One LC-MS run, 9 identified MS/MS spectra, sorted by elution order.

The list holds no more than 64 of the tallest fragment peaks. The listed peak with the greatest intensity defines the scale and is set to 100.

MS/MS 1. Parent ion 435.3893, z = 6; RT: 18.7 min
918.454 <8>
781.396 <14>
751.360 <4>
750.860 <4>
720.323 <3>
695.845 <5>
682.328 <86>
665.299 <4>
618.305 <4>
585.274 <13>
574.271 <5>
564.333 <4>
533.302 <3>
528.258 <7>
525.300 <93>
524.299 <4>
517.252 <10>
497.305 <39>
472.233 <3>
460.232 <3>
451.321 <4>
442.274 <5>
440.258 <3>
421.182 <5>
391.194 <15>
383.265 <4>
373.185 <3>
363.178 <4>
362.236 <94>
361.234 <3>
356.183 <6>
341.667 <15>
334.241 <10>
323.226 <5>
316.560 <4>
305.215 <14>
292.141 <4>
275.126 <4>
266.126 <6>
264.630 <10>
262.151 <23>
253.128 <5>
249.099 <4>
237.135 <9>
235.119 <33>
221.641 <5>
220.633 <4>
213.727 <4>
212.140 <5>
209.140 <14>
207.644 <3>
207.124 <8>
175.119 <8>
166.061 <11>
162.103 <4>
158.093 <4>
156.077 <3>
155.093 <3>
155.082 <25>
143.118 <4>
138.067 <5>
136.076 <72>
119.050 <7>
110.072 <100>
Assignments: 175.119 [y1 +R] | 262.151 [y2 +S] | 391.194 [y3 +E] | 528.258 [y4 +H] | 264.630 [y4^2] | 585.274 [y5 +G] | 682.328 [y6 +P] | 341.667 [y6^2] | 781.396 [y7 +V] | 918.454 [y8 +H] | 362.236 [b1 +[TMTpro]-G] | 525.300 [b2 +Y] | 158.093 [y1-NH3] | 373.185 [y3-H2O] | 665.299 [y6-NH3] | 334.241 [a1] | 497.305 [a2] | 155.082 [GP internal] | 207.124 [PH-CO internal] | 209.140 [HV-CO internal] | 235.119 [PH internal] | 237.135 [HV internal] | 266.126 [HQ internal] | 275.126 [HH internal] | 292.141 [PGH internal] | 363.178 [PHQ internal] | 421.182 [PGHE internal] | 460.232 [PPHQ internal] | 517.252 [PPHQG internal] | 110.072 [Imm-H] | 136.076 [Imm-Y] | 305.215 [intact tag]
Leading candidate: [TMTpro]-GYLGPPHQGPPM[Oxidation]HHVPGHESR
Confidence in the match: 99%
Chemical formula: C109[13C]7H172N34[15N]2O31S
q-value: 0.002
From protein: Cleavage stimulation factor subunit 2 (CSTF2, P33240)
Position in protein: 345-365

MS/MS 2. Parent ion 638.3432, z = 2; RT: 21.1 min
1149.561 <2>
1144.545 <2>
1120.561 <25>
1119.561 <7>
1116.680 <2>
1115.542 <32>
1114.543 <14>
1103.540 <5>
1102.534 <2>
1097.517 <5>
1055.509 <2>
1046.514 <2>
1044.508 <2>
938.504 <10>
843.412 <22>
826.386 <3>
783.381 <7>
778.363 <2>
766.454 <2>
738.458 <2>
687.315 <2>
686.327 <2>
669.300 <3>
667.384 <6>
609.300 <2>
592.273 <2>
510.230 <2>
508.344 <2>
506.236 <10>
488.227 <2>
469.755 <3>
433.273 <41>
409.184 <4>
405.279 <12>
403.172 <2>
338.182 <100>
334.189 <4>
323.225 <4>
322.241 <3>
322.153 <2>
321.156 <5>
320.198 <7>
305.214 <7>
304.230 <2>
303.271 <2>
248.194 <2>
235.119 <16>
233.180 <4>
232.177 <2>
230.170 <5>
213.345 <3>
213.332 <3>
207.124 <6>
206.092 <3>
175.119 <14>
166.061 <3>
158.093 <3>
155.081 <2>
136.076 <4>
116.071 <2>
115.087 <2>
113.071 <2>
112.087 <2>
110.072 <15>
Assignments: 175.119 [y1 +R] | 338.182 [y2 +Y] | 510.230 [y4 +GD] | 609.300 [y5 +V] | 843.412 [y7 +PH] | 433.273 [b1 +[TMTpro]-Q] | 667.384 [b3 +PH] | 766.454 [b4 +V] | 938.504 [b6 +GD] | 469.755 [b6^2] | 158.093 [y1-NH3] | 321.156 [y2-NH3] | 592.273 [y5-NH3] | 826.386 [y7-NH3] | 405.279 [a1] | 738.458 [a4] | 207.124 [PH-CO internal] | 235.119 [PH internal] | 334.189 [PHV internal] | 409.184 [HVGD internal] | 506.236 [PHVGD internal] | 669.300 [PHVGDY internal] | 110.072 [Imm-H] | 112.087 [Imm-R-NH3] | 136.076 [Imm-Y] | 305.214 [intact tag]
Leading candidate: [TMTpro]-QPHVGDYR
Confidence in the match: 98%
Chemical formula: C50[13C]7H87N15[15N]2O16
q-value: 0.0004
From protein: Proteasome activator complex subunit 1 (PSME1, Q06323)
Position in protein: 191-198

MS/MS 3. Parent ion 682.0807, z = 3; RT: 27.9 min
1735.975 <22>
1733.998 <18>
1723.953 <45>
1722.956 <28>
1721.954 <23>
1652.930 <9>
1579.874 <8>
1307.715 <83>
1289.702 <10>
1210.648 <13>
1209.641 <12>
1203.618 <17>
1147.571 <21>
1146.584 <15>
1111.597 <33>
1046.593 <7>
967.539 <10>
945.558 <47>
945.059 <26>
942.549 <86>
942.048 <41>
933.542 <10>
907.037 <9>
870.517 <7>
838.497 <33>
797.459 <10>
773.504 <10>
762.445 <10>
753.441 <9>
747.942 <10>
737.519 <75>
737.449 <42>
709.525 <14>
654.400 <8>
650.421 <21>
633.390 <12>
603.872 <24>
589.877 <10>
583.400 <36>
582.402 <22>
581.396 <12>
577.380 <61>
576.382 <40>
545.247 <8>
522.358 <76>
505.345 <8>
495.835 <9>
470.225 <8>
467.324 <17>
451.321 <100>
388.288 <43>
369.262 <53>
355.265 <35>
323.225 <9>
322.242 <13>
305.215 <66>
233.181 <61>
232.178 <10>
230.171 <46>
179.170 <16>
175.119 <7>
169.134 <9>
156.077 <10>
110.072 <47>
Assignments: 451.321 [y1 +K[TMTpro]] | 522.358 [y2 +A] | 650.421 [y3 +Q] | 737.449 [y4 +S] | 838.497 [y5 +T] | 967.539 [y6 +E] | 1111.597 [y8 +GS] | 1307.715 [y10 +PV] | 737.519 [b1 +[TMTpro]-K[TMTpro]] | 369.262 [b1^2] | 467.324 [b3^2 +PV] | 495.835 [b4^2 +G] | 603.872 [b6^2 +SE] | 654.400 [b7^2 +T] | 797.459 [b10^2 +SQA] | 633.390 [y3-NH3] | 1289.702 [y10-H2O] | 709.525 [a1] | 470.225 [PVGSE internal] | 305.215 [intact tag]
Leading candidate: [TMTpro]-K[TMTpro]PVGSETSQAK[TMTpro]
Confidence in the match: 99%
Chemical formula: C71[13C]21H157N17[15N]6O27
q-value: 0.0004
From protein: Coiled-coil domain-containing protein 66 (CCDC66, A2RUB6)
Position in protein: 71-81

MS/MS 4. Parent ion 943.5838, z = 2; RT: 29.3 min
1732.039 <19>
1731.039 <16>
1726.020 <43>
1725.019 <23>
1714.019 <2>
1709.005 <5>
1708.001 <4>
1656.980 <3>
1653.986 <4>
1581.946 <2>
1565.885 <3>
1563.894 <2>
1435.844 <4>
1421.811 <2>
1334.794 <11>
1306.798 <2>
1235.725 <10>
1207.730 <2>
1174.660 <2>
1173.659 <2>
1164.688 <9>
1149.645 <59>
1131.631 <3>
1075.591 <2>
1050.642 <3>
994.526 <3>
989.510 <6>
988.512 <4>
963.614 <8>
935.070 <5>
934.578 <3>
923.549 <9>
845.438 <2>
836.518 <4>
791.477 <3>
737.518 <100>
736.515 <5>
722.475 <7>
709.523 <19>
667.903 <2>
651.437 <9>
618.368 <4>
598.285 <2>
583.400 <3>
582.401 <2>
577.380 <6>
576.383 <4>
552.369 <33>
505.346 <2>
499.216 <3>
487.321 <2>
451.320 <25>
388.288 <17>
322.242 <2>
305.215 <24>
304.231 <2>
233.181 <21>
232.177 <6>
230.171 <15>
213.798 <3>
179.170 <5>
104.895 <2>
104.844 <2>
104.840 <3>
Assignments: 451.320 [y1 +K[TMTpro]] | 552.369 [y2 +T] | 651.437 [y3 +V] | 722.475 [y4 +A] | 836.518 [y5 +N] | 923.549 [y6 +S] | 1149.645 [y8 +PE] | 737.518 [b1 +[TMTpro]-K[TMTpro]] | 963.614 [b3 +PE] | 1050.642 [b4 +S] | 1164.688 [b5 +N] | 1235.725 [b6 +A] | 618.368 [b6^2] | 1334.794 [b7 +V] | 667.903 [b7^2] | 1435.844 [b8 +T] | 1131.631 [y8-H2O] | 709.523 [a1] | 1207.730 [a6] | 1306.798 [a7] | 934.578 [precursor-H2O^2] | 935.070 [precursor-NH3^2] | 499.216 [PESNA internal] | 598.285 [PESNAV internal] | 305.215 [intact tag]
Leading candidate: [TMTpro]-K[TMTpro]PESNAVTK[TMTpro]
Confidence in the match: 99%
Chemical formula: C65[13C]21H147N15[15N]6O24
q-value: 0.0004
From protein: Microtubule-associated protein 4 (MAP4, P27816)
Position in protein: 968-976

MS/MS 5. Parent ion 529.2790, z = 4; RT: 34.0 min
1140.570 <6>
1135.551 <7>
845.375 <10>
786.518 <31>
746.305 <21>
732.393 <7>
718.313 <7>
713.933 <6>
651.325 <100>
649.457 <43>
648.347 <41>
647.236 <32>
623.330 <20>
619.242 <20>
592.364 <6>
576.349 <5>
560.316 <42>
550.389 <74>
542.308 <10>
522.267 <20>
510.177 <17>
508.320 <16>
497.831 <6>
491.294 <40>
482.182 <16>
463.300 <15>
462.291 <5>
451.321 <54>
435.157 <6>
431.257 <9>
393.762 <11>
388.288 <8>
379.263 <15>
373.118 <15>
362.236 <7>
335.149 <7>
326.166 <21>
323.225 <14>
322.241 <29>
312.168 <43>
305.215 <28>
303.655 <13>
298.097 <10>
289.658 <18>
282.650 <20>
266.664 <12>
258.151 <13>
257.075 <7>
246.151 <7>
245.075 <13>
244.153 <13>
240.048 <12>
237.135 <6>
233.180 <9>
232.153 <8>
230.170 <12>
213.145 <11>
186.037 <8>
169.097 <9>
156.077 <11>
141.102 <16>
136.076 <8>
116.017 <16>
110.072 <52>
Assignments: 451.321 [y1 +K[TMTpro]] | 550.389 [y2 +V] | 649.457 [y3 +V] | 786.518 [y4 +H] | 393.762 [y4^2] | 462.291 [y5^2 +H] | 542.308 [y6^2 +C[Carbamidomethyl]] | 648.347 [y8^2 +PD] | 732.393 [y10^2 +PA] | 491.294 [b1 +[TMTpro]-W] | 651.325 [b2 +C[Carbamidomethyl]] | 463.300 [a1] | 623.330 [a2] | 141.102 [PA-CO internal] | 169.097 [PA internal] | 237.135 [HV internal] | 298.097 [C[Carbamidomethyl]H internal] | 373.118 [PDC[Carbamidomethyl] internal] | 435.157 [C[Carbamidomethyl]HH internal] | 510.177 [PDC[Carbamidomethyl]H internal] | 647.236 [PDC[Carbamidomethyl]HH internal] | 746.305 [PDC[Carbamidomethyl]HHV internal] | 110.072 [Imm-H] | 305.215 [intact tag]
Leading candidate: [TMTpro]-WC[Carbamidomethyl]PAPDC[Carbamidomethyl]HHVVK[TMTpro]
Confidence in the match: 99%
Chemical formula: C82[13C]14H146N22[15N]4O23S2
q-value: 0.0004
From protein: E3 ubiquitin-protein ligase ARIH1 (ARIH1, Q9Y4X5)
Position in protein: 275-286

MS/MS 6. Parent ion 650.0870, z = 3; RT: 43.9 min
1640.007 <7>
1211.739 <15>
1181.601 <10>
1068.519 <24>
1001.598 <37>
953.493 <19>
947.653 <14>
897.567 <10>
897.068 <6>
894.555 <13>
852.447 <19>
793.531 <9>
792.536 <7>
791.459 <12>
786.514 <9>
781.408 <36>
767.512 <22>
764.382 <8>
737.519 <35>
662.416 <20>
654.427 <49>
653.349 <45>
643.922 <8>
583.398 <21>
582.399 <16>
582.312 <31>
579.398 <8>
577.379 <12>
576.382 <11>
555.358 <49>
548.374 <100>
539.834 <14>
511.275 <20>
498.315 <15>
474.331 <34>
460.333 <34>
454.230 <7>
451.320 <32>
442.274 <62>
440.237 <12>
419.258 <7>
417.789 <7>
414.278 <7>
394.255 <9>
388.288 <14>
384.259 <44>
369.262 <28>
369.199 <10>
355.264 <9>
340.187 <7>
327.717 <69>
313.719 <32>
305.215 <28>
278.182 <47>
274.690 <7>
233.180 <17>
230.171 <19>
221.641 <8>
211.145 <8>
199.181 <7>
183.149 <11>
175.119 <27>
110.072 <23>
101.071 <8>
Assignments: 451.320 [y1 +K[TMTpro]] | 548.374 [y2 +P] | 274.690 [y2^2] | 662.416 [y3 +N] | 791.459 [y4 +E] | 1001.598 [y6 +PL] | 1211.739 [y8 +PI] | 737.519 [b1 +[TMTpro]-K[TMTpro]] | 369.262 [b1^2] | 417.789 [b2^2 +P] | 947.653 [b3 +I] | 474.331 [b3^2] | 579.398 [b5^2 +PL] | 643.922 [b6^2 +E] | 340.187 [PLE internal] | 454.230 [PLEN internal] | 305.215 [intact tag]
Leading candidate: [TMTpro]-K[TMTpro]PIPLENPK[TMTpro]
Confidence in the match: 99%
Chemical formula: C72[13C]21H157N15[15N]6O22
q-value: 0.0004
From protein: Nucleolar complex protein 3 homolog (NOC3L, Q8WTT2)
Position in protein: 60-68

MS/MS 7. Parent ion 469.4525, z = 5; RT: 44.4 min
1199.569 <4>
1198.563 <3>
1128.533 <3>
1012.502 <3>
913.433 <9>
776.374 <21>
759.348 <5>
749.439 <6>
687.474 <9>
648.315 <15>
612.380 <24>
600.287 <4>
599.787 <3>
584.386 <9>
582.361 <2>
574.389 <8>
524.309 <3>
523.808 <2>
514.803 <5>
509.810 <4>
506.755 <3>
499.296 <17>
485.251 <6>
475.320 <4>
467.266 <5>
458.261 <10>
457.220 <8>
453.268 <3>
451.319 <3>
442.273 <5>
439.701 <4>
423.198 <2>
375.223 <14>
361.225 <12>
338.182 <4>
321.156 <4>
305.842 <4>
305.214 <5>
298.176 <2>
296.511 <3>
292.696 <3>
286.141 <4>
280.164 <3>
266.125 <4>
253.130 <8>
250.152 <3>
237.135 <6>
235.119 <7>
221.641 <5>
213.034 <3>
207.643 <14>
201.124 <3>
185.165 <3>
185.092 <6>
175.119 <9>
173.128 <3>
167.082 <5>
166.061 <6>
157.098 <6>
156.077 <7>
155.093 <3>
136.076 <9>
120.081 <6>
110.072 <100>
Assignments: 175.119 [y1 +R] | 338.182 [y2 +Y] | 485.251 [y3 +F] | 648.315 [y4 +Y] | 776.374 [y5 +Q] | 913.433 [y6 +H] | 457.220 [y6^2] | 1012.502 [y7 +V] | 506.755 [y7^2] | 1198.563 [y9 +AD] | 599.787 [y9^2] | 442.273 [b1 +[TMTpro]-H] | 221.641 [b1^2] | 499.296 [b2 +G] | 250.152 [b2^2] | 612.380 [b3 +I] | 749.439 [b4 +H] | 375.223 [b4^2] | 467.266 [b6^2 +PS] | 523.808 [b7^2 +L] | 321.156 [y2-NH3] | 759.348 [y5-NH3] | 458.261 [b6-H2O^2] | 514.803 [b7-H2O^2] | 584.386 [a3] | 157.098 [PS-CO internal] | 167.082 [PS-H2O internal] | 173.128 [SL-CO internal] | 185.092 [PS internal] | 201.124 [SL internal] | 235.119 [HP internal] | 237.135 [VH internal] | 266.125 [HQ internal] | 280.164 [PSL-H2O internal] | 286.141 [VAD internal] | 298.176 [PSL internal] | 423.198 [ADVH internal] | 110.072 [Imm-H] | 120.081 [Imm-F] | 136.076 [Imm-Y] | 305.214 [intact tag] | 524.309 [b7^2+i] | 600.287 [y9^2+i] | 1199.569 [y9+i]
Leading candidate: [TMTpro]-HGIHPSLVADVHQYFYR
Confidence in the match: 99%
Chemical formula: C103[13C]7H160N28[15N]2O27
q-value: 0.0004
From protein: Deubiquitinating protein VCPIP1 (VCPIP1, Q96JH7)
Position in protein: 425-441

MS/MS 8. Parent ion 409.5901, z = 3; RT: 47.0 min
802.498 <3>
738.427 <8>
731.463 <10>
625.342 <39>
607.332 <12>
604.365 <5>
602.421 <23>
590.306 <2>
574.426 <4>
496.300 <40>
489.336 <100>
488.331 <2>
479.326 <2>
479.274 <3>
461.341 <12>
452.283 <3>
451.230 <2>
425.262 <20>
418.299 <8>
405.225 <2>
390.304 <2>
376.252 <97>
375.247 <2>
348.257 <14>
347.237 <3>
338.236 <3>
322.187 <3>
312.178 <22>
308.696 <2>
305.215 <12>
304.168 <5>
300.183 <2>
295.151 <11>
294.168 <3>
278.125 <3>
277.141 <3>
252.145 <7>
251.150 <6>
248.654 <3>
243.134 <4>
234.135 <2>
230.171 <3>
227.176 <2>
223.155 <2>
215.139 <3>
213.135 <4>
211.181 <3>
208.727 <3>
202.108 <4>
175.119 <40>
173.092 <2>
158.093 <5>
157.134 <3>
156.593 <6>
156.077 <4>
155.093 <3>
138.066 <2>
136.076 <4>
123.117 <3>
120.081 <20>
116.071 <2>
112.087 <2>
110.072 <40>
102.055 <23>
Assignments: 175.119 [y1 +R] | 312.178 [y2 +H] | 156.593 [y2^2] | 425.262 [y3 +L] | 213.135 [y3^2] | 496.300 [y4 +A] | 248.654 [y4^2] | 625.342 [y5 +E] | 738.427 [y6 +L] | 376.252 [b1 +[TMTpro]-A] | 489.336 [b2 +L] | 602.421 [b3 +L] | 731.463 [b4 +E] | 802.498 [b5 +A] | 158.093 [y1-NH3] | 294.168 [y2-H2O] | 295.151 [y2-NH3] | 479.274 [y4-NH3] | 607.332 [y5-H2O] | 304.168 [y5-H2O^2] | 348.257 [a1] | 461.341 [a2] | 574.426 [a3] | 215.139 [LE-CO internal] | 223.155 [LH-CO internal] | 227.176 [LL internal] | 243.134 [LE internal] | 251.150 [LH internal] | 322.187 [ALH internal] | 451.230 [EALH internal] | 102.055 [Imm-E] | 110.072 [Imm-H] | 112.087 [Imm-R-NH3] | 305.215 [intact tag]
Leading candidate: [TMTpro]-ALLEALHR
Confidence in the match: 99%
Chemical formula: C49[13C]7H96N14[15N]2O14
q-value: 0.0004
From protein: Pseudouridylate synthase PUS7L (PUS7L, Q9H0K6)
Position in protein: 500-507

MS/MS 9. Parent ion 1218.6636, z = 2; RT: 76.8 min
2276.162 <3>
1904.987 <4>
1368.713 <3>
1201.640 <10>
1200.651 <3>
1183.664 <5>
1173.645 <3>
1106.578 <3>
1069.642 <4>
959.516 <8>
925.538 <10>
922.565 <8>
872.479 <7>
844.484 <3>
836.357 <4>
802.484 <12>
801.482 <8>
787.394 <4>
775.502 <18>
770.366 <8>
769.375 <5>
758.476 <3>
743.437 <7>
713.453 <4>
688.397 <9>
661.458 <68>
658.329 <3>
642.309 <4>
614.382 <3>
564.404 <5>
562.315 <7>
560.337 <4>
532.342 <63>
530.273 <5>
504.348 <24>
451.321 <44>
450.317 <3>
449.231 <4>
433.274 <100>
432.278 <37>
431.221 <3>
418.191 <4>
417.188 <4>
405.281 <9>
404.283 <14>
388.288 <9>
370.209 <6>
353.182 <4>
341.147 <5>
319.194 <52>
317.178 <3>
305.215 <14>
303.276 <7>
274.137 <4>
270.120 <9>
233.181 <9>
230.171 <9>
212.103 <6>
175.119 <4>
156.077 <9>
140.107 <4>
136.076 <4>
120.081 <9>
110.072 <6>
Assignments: 451.321 [y1 +K[TMTpro]] | 564.404 [y2 +L] | 661.458 [y3 +P] | 775.502 [y4 +N] | 922.565 [y5 +F] | 1069.642 [y6 +F] | 1904.987 [y13] | 433.274 [b1 +[TMTpro]-Q] | 532.342 [b2 +V] | 743.437 [b4 +PN] | 872.479 [b5 +E] | 959.516 [b6 +S] | 1106.578 [b7 +F] | 758.476 [y4-NH3] | 405.281 [a1] | 504.348 [a2] | 844.484 [a5] | 212.103 [PN internal] | 341.147 [PNE internal] | 120.081 [Imm-F] | 305.215 [intact tag]
Leading candidate: [TMTpro]-QVPNESFFNFFNPLK[TMTpro]
Confidence in the match: 99%
Chemical formula: C104[13C]14H172N22[15N]4O29
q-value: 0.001
From protein: Nucleosome assembly protein 1-like 4 (NAP1L4, Q99733)
Position in protein: 283-297

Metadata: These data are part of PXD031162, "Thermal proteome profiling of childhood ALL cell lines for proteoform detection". The sample derives from Homo sapiens. The sample: material: cells; health: childhood B cell precursor acute lymphoblastic leukemia; extract: soluble protein after heat treatment; fraction: 55. Protein digestion was performed with trypsin. Acquired on Q Exactive HF with HCD.